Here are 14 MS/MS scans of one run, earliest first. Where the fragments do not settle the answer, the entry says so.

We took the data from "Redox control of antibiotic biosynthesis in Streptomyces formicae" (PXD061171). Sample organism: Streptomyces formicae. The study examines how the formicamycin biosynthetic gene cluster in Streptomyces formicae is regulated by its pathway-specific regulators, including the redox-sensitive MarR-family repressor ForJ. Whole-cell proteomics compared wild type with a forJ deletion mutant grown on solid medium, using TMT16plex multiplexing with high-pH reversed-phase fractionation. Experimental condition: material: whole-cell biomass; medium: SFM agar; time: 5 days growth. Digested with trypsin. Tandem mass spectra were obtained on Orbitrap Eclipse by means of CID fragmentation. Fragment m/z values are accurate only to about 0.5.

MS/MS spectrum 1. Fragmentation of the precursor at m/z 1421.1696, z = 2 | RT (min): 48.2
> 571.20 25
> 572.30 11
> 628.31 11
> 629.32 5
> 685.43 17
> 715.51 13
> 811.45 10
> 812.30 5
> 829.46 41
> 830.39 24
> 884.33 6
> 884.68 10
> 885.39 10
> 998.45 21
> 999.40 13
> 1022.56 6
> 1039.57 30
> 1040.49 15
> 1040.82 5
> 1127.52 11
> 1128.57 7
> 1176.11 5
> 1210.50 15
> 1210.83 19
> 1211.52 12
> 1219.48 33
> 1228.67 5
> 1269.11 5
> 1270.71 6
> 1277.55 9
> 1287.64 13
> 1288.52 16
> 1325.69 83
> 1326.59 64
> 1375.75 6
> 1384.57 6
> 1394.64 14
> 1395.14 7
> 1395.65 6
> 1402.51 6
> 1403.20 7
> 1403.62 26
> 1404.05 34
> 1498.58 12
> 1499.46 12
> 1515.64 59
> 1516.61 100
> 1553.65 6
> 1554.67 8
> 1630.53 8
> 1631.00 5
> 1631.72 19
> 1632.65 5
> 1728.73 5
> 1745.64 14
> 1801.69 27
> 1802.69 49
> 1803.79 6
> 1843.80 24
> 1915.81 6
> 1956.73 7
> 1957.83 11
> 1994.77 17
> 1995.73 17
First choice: [+304.2071]-VSHSNPLGNDNN[+0.9840]C[+57.0215]ENAQNPGELR [75%]; else [+304.2071]-VSHSNPLGNDNNC[+57.0215]EN[+0.9840]AQNPGELR [10%]; else anything else [15%]
Source protein: Lipoprotein (KY5_1924c, A0A291Q5Q7)
Matched peaks for the first candidate: 571.20 is y5, 572.30 is y5 13C, 628.31 is b3, 629.32 is b3 13C, 685.43 is y6, 715.51 is b4, 811.45 is b5-H2O, 829.46 is b5, 830.39 is b5 13C, 884.33 is y8, 998.45 is y9, 999.40 is y9 13C, 1022.56 is b7-NH3, 1039.57 is b7, 1040.49 is b7 13C, 1127.52 is y10, 1128.57 is y10 13C, 1210.50 is b9 or y22-H2O 2+, 1219.48 is y22 2+, 1277.55 is b21 2+, 1287.64 is y11, 1325.69 is b10, 1326.59 is b10 13C, 1384.57 is y12-H2O, 1402.51 is y12, 1498.58 is y13-H2O, 1499.46 is y13-H2O 13C, 1516.61 is y13, 1554.67 is b12, 1631.72 is y14, 1632.65 is y14 13C, 1728.73 is y15-NH3, 1745.64 is y15, 1802.69 is y16, 1803.79 is y16 13C, 1843.80 is b14, 1915.81 is y17, 1957.83 is b15, 1994.77 is y18-H2O, 1995.73 is y18-H2O 13C

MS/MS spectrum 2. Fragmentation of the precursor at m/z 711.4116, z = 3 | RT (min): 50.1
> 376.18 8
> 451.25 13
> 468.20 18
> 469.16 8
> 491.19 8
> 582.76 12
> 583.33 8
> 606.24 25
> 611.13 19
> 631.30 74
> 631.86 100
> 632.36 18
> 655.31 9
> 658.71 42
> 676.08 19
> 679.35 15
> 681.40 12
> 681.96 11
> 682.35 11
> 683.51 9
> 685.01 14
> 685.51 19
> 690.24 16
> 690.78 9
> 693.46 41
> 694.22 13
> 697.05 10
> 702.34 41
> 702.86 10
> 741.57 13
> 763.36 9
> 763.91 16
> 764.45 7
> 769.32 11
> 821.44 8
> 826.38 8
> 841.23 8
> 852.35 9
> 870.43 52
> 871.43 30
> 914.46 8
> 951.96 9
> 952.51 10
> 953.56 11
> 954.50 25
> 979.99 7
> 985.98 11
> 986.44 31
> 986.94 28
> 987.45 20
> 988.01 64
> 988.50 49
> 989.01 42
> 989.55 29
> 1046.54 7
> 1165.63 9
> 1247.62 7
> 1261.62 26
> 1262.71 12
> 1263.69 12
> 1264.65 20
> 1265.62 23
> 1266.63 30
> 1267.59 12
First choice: [+304.2071]-ADDYTPPPSK[+304.2071]K[+304.2071] at M+1 [99%]
Modifications: a TMTpro tag on the N-terminus, a TMTpro tag on K10 and a TMTpro tag on K11 | Bond coverage: 7 of 10 | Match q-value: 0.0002 | Source protein: Cell division protein CrgA (crgA, A0A291QBM8)
Matched peaks: 376.18 is b1, 451.25 is y1, 491.19 is b2, 582.76 is y5 2+, 606.24 is b3, 631.86 is y6 2+, 681.96 is y7 2+, 763.91 is y8 2+, 769.32 is b4, 821.44 is y9 2+, 841.23 is b10 2+, 870.43 is b5, 871.43 is b5 13C, 952.51 is y3-H2O, 953.56 is y3-NH3, 1046.54 is b7-H2O, 1261.62 is y6, 1262.71 is y6 13C

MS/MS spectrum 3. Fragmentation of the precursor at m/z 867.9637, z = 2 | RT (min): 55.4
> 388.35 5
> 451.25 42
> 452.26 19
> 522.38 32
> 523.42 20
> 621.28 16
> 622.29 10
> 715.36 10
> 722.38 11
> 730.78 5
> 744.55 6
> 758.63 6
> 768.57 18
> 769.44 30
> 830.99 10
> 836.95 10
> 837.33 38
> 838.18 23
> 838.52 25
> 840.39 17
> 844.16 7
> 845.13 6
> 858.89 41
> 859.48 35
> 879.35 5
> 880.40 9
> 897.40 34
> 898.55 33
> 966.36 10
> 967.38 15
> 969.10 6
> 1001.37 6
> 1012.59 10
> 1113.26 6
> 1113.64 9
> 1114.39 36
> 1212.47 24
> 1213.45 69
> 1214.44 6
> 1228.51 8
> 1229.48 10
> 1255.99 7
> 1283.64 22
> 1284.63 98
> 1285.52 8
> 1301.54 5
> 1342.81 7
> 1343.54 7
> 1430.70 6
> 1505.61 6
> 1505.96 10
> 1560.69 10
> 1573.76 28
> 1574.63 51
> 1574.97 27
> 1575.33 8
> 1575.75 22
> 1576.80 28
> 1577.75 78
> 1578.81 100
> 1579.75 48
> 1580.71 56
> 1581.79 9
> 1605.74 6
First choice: [+304.2071]-SNSEDEFVAK[+304.2071] at M+1 [99%]
Modifications: a TMTpro tag on the N-terminus and a TMTpro tag on K10 | Bond coverage: 8 of 9 | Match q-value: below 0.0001 | Source protein: serine-type D-Ala-D-Ala carboxypeptidase (KY5_3489c, A0A291QAI1)
Matched peaks: 451.25 is y1, 522.38 is y2, 621.28 is y3, 722.38 is b4, 768.57 is y4, 837.33 is b5, 838.18 is b5 13C, 858.89 is parent-H2O 2+, 879.35 is y5-H2O, 880.40 is y5-NH3, 897.40 is y5, 966.36 is b6, 1012.59 is y6, 1113.64 is b7, 1212.47 is b8, 1228.51 is y8, 1283.64 is b9, 1342.81 is y9

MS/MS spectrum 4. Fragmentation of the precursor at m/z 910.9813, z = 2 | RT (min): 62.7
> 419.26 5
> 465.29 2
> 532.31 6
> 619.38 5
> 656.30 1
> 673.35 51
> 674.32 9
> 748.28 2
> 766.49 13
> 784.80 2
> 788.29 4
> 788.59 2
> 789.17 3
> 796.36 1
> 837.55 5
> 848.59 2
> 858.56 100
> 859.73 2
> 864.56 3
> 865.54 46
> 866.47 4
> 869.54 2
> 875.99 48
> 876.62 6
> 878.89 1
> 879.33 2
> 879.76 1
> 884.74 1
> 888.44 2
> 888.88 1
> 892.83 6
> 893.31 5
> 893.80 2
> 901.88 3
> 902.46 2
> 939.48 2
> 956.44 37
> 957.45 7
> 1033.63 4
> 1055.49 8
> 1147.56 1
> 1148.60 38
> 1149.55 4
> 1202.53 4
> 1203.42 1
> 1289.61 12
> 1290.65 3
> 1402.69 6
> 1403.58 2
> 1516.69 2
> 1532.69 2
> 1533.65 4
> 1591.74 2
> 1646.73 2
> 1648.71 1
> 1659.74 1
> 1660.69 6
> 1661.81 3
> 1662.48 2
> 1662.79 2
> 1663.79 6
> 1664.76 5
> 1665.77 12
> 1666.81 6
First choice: [+304.2071]-NISFVPAN[+0.9840]GQQGQR [95%]
Modifications: a TMTpro tag on the N-terminus and deamidation on N8 | Bond coverage: 7 of 13 | Source protein: Uncharacterized protein (KY5_6406c, A0A291QIV9)
Matched peaks: 419.26 is b1, 532.31 is b2, 619.38 is b3, 673.35 is y6, 674.32 is y6 13C, 748.28 is b4-H2O, 766.49 is b4, 788.29 is y7, 837.55 is a5, 865.54 is b5, 866.47 is b5 13C, 901.88 is parent-H2O 2+, 956.44 is y9, 957.45 is y9 13C, 1033.63 is b7, 1055.49 is y10, 1148.60 is b8, 1149.55 is b8 13C, 1202.53 is y11, 1203.42 is y11 13C, 1289.61 is y12, 1290.65 is y12 13C, 1402.69 is y13, 1403.58 is y13 13C

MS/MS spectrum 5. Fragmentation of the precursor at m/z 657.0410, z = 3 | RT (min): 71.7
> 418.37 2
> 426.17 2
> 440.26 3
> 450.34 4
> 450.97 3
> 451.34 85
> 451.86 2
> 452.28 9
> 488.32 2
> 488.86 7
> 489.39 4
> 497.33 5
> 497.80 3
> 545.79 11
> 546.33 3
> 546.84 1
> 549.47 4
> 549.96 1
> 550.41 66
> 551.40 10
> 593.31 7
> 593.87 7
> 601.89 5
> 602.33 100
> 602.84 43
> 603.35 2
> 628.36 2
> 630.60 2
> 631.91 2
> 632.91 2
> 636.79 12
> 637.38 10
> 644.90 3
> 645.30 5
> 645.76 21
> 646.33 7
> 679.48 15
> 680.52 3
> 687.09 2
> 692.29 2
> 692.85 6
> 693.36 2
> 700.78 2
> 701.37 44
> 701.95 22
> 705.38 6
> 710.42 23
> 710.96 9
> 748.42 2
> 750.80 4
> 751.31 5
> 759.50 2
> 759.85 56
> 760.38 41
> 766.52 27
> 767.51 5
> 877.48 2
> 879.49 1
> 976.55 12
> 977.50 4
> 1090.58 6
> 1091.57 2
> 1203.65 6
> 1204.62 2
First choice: [+304.2071]-LASEN[+0.9840]GVNLSEVK[+304.2071] [98%]
Modifications: a TMTpro tag on the N-terminus, deamidation on N5 and a TMTpro tag on K13 | Bond coverage: 10 of 12 | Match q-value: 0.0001 | Source protein: Dihydrolipoamide acetyltransferase component of pyruvate dehydrogenase complex (KY5_2166, A0A291Q6W9)
Matched peaks: 418.37 is b1, 440.26 is y5 2+, 451.34 is y1, 489.39 is b2, 497.33 is y6 2+, 545.79 is b8 2+, 550.41 is y2, 551.40 is y2 13C, 602.33 is b9 2+, 632.91 is y9 2+, 636.79 is b10-H2O 2+, 645.76 is b10 2+, 679.48 is y3, 680.52 is y3 13C, 701.37 is b11-H2O 2+, 705.38 is b4, 710.42 is b11 2+, 748.42 is y4-H2O, 759.85 is b12 2+, 766.52 is y4, 877.48 is b6, 976.55 is b7, 977.50 is b7 13C, 1090.58 is b8, 1091.57 is b8 13C, 1203.65 is b9, 1204.62 is b9 13C

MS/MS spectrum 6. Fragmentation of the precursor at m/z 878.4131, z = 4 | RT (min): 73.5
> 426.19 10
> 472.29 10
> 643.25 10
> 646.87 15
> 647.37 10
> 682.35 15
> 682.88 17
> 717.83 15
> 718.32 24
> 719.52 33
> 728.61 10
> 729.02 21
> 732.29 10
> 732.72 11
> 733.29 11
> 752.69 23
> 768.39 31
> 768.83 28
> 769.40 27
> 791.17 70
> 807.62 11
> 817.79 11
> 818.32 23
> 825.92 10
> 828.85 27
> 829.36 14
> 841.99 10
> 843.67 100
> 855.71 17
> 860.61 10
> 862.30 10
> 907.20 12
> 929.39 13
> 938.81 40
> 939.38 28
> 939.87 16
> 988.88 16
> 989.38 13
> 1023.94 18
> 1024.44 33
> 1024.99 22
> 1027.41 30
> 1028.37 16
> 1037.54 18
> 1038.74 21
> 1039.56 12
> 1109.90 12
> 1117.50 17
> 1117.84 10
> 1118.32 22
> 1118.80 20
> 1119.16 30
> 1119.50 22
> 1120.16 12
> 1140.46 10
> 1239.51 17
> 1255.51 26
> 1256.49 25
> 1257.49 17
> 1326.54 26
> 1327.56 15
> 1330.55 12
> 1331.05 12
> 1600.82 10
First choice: [+304.2071]-C[+57.0215]RDDGLSALAATPEDVAHADIVC[+57.0215]C[+57.0215]C[+57.0215]TTAR at M+1 [90%]
Modifications: a TMTpro tag on the N-terminus, carbamidomethylation on C1, carbamidomethylation on C23, carbamidomethylation on C24 and carbamidomethylation on C25 | Bond coverage: 12 of 28 | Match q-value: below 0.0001 | Source protein: Ornithine cyclodeaminase (KY5_6633c, A0A291QIW7)
Matched peaks: 426.19 is b4 2+, 646.87 is b9 2+, 682.35 is b10 2+, 717.83 is b11 2+, 729.02 is b18 3+, 732.29 is y12 2+, 752.69 is b19 3+, 768.39 is y6, 791.17 is b20 3+, 817.79 is y14 2+, 938.81 is b15 2+, 988.88 is b16 2+, 1024.44 is b17 2+, 1027.41 is y8, 1028.37 is y8 13C, 1038.74 is y18 2+, 1109.90 is y20 2+, 1119.16 is b19-H2O 2+, 1140.46 is y9, 1255.51 is y10, 1256.49 is y10 13C, 1326.54 is y11, 1327.56 is y11 13C, 1330.55 is y25 2+

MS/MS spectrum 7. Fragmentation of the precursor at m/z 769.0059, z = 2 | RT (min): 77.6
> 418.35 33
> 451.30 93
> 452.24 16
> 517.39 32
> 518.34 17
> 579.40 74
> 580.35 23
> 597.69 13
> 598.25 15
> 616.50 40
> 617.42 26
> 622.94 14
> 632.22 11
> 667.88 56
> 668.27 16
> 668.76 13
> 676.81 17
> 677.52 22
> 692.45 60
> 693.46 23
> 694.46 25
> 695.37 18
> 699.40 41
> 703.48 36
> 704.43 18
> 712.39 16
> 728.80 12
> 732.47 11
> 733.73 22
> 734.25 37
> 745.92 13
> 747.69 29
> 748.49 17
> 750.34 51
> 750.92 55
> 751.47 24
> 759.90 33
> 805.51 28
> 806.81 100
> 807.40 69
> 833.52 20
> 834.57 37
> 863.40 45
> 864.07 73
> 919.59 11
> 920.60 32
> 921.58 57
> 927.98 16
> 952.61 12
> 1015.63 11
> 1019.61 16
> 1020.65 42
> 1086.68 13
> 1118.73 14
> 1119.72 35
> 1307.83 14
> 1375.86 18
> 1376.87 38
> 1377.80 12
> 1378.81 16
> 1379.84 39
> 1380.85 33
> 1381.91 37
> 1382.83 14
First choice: [+304.2071]-LVVSPLTAK[+304.2071] at M+1 [99%]
Modifications: a TMTpro tag on the N-terminus and a TMTpro tag on K9 | Bond coverage: 5 of 8 | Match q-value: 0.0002
Matched peaks: 418.35 is b1, 451.30 is y1, 452.24 is y1 13C, 517.39 is b2, 616.50 is b3, 703.48 is b4, 704.43 is b4 13C, 759.90 is parent-H2O 2+, 833.52 is y5, 920.60 is y6, 1019.61 is y7, 1118.73 is y8

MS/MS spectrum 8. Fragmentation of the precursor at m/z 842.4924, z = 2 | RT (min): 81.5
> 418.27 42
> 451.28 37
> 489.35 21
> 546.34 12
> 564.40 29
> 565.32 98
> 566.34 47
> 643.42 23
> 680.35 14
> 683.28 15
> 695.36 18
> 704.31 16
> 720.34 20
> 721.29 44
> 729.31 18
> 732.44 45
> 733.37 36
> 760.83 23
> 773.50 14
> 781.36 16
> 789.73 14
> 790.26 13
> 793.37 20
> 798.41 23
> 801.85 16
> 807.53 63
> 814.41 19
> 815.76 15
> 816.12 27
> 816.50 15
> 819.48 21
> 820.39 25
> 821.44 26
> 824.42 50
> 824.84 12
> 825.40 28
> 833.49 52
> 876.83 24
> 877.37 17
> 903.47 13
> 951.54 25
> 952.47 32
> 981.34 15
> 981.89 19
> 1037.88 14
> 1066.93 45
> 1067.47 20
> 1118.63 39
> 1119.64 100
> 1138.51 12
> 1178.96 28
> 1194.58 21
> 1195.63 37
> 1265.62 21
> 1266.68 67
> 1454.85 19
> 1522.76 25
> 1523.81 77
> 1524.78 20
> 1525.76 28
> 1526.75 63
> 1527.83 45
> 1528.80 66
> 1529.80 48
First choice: [+304.2071]-LAGWLGTDGGK[+304.2071] at M+1 [99%]
Modifications: a TMTpro tag on the N-terminus and a TMTpro tag on K11 | Bond coverage: 8 of 10 | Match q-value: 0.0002 | Source protein: Na(+)/H(+) antiporter (KY5_3386, A0A291QAC9)
Matched peaks: 418.27 is b1, 451.28 is y1, 489.35 is b2, 546.34 is b3, 565.32 is y3, 566.34 is y3 13C, 680.35 is y4, 732.44 is b4, 781.36 is y5, 820.39 is y6-H2O, 821.44 is y6-NH3, 951.54 is y7, 1118.63 is b8, 1194.58 is y9, 1265.62 is y10

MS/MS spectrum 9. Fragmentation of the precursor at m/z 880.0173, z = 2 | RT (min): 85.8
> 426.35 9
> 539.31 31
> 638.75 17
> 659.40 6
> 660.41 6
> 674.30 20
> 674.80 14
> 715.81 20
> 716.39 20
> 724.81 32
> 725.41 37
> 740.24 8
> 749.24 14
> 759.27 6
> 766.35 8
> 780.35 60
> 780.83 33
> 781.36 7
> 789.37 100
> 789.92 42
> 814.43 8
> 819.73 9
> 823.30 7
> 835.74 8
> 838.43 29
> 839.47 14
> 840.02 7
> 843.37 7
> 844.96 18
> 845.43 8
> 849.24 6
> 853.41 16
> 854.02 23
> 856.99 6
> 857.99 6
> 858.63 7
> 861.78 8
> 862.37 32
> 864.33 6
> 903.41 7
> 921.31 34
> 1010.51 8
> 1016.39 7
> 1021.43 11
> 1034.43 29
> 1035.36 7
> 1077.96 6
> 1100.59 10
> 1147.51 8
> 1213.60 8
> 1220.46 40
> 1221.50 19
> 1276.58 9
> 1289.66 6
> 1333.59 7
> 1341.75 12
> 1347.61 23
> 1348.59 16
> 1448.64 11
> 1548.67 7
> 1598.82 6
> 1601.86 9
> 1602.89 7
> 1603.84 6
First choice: [+304.2071]-LGALGVTFPQ[+0.9840]PPTR [20%]; else [+304.2071]-LGALGVTFPQPPTR at M+1 [5%]; else [+304.2071]-LFAERGVHAVSLR [5%]; else anything else [70%]
Matched peaks for the first candidate: 659.40 is b4, 716.39 is b5, 843.37 is y7, 1100.59 is y10, 1213.60 is y11, 1289.66 is b10, 1341.75 is y13

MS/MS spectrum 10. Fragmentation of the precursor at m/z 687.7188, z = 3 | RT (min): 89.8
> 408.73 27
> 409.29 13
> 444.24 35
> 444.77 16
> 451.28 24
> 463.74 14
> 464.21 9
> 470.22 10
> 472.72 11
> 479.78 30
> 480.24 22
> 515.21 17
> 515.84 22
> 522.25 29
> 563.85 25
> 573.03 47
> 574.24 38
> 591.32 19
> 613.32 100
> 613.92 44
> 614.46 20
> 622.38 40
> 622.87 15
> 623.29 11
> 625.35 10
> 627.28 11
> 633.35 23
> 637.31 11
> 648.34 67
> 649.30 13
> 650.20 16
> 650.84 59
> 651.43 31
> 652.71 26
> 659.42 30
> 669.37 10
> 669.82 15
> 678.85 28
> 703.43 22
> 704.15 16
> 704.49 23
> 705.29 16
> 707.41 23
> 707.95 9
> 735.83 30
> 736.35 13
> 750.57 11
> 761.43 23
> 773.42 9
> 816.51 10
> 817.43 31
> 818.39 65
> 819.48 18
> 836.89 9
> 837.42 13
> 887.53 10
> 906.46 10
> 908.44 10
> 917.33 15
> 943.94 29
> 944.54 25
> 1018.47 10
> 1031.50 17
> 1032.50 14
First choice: [+304.2071]-AVEVIAAADVIAYHSAR at M+1 [99%]
Modifications: a TMTpro tag on the N-terminus | Bond coverage: 9 of 16 | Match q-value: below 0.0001 | Source protein: Cobalt-precorrin-2 C20-methyltransferase / Cobalt-precorrin-3b C17-methyltransferase (KY5_6084, A0A291QHM2)
Matched peaks: 470.22 is y4, 573.03 is b9 2+, 613.32 is b10-H2O 2+, 622.38 is b10 2+, 633.35 is y5, 703.43 is b4, 704.49 is y6, 816.51 is b5, 817.43 is y7, 887.53 is b6, 1031.50 is y9, 1032.50 is y9 13C

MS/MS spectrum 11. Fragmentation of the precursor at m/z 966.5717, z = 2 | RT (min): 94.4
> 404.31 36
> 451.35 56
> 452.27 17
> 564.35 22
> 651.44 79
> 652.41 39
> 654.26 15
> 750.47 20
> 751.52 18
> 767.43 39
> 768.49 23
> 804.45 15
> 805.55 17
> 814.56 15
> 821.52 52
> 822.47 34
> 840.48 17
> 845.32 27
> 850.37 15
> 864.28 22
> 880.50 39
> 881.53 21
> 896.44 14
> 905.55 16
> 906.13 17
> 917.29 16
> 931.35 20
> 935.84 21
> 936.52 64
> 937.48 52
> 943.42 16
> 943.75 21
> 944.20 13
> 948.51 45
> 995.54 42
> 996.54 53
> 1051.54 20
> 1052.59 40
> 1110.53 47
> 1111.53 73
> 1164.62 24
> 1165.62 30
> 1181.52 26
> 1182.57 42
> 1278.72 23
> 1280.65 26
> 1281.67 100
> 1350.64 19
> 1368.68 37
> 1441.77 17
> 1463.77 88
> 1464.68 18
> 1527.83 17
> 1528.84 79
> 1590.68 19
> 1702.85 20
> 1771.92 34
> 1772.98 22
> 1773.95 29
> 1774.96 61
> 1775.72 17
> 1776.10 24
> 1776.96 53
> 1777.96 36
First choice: [+304.2071]-VSYLIDDAVSIK[+304.2071] at M+1 [99%]
Modifications: a TMTpro tag on the N-terminus and a TMTpro tag on K12 | Bond coverage: 10 of 11 | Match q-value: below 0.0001 | Source protein: Alkaline phosphatase (KY5_3469, A0A291QAG0)
Matched peaks: 404.31 is b1, 451.35 is y1, 452.27 is y1 13C, 564.35 is y2, 651.44 is y3, 652.41 is y3 13C, 654.26 is b3, 750.47 is y4, 767.43 is b4, 768.49 is b4 13C, 804.45 is y5-NH3, 821.52 is y5, 822.47 is y5 13C, 880.50 is b5, 881.53 is b5 13C, 936.52 is y6, 995.54 is b6, 1051.54 is y7, 1110.53 is b7, 1164.62 is y8, 1181.52 is b8, 1280.65 is b9, 1527.83 is y11

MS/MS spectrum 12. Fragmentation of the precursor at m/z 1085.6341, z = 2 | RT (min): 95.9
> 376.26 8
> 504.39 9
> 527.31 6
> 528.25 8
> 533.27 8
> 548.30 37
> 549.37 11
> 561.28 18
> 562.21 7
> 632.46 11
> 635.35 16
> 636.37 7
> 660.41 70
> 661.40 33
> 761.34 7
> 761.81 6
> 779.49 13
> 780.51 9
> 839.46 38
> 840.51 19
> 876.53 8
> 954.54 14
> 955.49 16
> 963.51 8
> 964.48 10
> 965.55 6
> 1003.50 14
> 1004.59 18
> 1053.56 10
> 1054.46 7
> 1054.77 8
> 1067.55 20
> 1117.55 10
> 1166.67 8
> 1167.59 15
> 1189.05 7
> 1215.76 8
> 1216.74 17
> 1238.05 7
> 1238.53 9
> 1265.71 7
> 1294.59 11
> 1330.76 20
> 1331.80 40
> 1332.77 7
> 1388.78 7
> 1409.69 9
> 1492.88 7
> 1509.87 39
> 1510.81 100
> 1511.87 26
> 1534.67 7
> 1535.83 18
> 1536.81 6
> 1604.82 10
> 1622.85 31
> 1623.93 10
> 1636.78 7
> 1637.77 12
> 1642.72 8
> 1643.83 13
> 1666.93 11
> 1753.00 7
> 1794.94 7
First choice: [+304.2071]-AQGVPFVLVDGFSPK[+304.2071] at M+1 [80%]; else [+304.2071]-AQ[+0.9840]GVPFVLVDGFSPK[+304.2071] [20%]
Deamidation and a 13C precursor both add about 1 Da.
Source protein: Maltose operon transcriptional repressor MalR, LacI family (KY5_2227, A0A291Q6X8)
Matched peaks for the first candidate: 376.26 is b1, 504.39 is b2, 527.31 is y7 2+, 533.27 is a3, 548.30 is y2, 549.37 is y2 13C, 561.28 is b3, 562.21 is b3 13C, 632.46 is a4, 635.35 is y3, 636.37 is y3 13C, 660.41 is b4, 661.40 is b4 13C, 839.46 is y5, 840.51 is y5 13C, 876.53 is a6, 954.54 is y6, 1003.50 is b7, 1053.56 is y7, 1054.46 is y7 13C, 1166.67 is y8, 1215.76 is b9, 1265.71 is y9, 1330.76 is b10, 1492.88 is y11-NH3, 1509.87 is y11, 1604.82 is b13-NH3

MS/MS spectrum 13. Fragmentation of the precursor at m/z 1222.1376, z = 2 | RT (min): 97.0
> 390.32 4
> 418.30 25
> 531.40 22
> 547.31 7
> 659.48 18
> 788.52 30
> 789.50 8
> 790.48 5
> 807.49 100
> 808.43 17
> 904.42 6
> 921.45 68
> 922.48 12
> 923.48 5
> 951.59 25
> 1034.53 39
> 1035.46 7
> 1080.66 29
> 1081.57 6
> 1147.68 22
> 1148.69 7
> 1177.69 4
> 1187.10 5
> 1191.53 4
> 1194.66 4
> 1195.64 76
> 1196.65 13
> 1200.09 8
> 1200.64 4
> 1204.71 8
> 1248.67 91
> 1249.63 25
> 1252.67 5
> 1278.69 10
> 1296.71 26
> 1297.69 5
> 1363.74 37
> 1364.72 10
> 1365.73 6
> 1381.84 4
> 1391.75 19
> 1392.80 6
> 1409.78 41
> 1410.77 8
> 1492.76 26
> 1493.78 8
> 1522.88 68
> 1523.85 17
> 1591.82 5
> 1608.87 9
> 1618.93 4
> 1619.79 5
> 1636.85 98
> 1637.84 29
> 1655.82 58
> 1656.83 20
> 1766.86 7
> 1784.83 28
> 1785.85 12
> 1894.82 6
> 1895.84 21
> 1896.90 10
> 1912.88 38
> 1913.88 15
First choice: [+304.2071]-LIQEYEDTLLNPYTAAER [99%]
Modifications: a TMTpro tag on the N-terminus | Bond coverage: 12 of 17 | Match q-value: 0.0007 | Source protein: Acetyl-coenzyme A carboxyl transferase alpha chain (KY5_5062c, A0A291QE44) | Peptide ends: one end was not made by the enzyme
Matched peaks: 390.32 is a1, 418.30 is b1, 531.40 is b2, 547.31 is y5, 659.48 is b3, 788.52 is b4, 807.49 is y7, 808.43 is y7 13C, 904.42 is y8-NH3, 921.45 is y8, 922.48 is y8 13C, 951.59 is b5, 1034.53 is y9, 1035.46 is y9 13C, 1080.66 is b6, 1081.57 is b6 13C, 1147.68 is y10, 1148.69 is y10 13C, 1177.69 is b7-H2O, 1195.64 is b7, 1196.65 is b7 13C, 1248.67 is y11, 1249.63 is y11 13C, 1278.69 is b8-H2O, 1296.71 is b8, 1297.69 is b8 13C, 1363.74 is y12, 1364.72 is y12 13C, 1381.84 is a9, 1391.75 is b9-H2O, 1409.78 is b9, 1410.77 is b9 13C, 1492.76 is y13, 1493.78 is y13 13C, 1522.88 is b10, 1523.85 is b10 13C, 1608.87 is a11, 1618.93 is b11-H2O, 1619.79 is b11-NH3, 1636.85 is b11, 1655.82 is y14, 1656.83 is y14 13C, 1766.86 is y15-H2O, 1784.83 is y15, 1785.85 is y15 13C, 1894.82 is y16-H2O, 1895.84 is y16-NH3, 1896.90 is y16-NH3 13C, 1912.88 is y16, 1913.88 is y16 13C

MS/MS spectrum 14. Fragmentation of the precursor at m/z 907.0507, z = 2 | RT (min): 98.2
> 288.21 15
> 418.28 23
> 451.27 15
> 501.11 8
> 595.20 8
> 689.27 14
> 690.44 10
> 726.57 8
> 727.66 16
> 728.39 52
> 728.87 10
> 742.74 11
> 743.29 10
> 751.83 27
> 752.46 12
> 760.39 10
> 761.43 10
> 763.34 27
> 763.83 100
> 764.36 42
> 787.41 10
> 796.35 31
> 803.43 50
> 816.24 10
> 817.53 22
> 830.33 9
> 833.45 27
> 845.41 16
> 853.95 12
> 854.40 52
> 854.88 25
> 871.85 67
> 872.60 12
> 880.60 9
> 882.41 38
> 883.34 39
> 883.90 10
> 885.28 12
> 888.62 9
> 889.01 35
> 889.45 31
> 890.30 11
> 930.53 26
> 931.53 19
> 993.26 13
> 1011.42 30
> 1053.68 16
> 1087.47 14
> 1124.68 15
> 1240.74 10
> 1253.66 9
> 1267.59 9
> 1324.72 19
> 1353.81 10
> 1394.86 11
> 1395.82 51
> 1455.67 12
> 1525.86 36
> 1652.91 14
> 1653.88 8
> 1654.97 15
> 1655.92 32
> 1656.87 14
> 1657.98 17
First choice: [+304.2071]-IAAEAGLPLVIGDLR at M+1 [45%]; else anything else [55%]
Matched peaks: 288.21 is y2, 418.28 is b1, 689.27 is b4, 760.39 is b5, 817.53 is b6, 882.41 is y8, 930.53 is b7, 931.53 is b7 13C, 1394.86 is y14